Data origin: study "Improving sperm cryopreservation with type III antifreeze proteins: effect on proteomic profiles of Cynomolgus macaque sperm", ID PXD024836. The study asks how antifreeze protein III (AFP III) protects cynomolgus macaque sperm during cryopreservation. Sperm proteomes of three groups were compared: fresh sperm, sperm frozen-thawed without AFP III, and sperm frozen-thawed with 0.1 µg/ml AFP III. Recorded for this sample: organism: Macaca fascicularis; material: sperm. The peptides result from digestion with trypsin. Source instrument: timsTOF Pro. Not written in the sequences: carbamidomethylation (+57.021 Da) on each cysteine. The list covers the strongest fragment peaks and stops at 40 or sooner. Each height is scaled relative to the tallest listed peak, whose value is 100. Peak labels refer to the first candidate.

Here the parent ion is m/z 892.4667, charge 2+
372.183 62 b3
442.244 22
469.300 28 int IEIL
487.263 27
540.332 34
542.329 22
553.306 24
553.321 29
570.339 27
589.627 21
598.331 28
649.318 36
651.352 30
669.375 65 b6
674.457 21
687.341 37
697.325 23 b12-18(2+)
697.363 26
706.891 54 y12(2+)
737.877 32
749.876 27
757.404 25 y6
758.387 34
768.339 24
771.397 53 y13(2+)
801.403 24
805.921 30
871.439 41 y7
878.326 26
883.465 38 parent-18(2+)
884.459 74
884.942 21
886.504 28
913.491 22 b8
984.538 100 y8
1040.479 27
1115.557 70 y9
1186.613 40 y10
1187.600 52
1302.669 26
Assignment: EIEILAMLNHCSIIK (confident)
Error: -10.3 ppm
Matched intensity: 43%
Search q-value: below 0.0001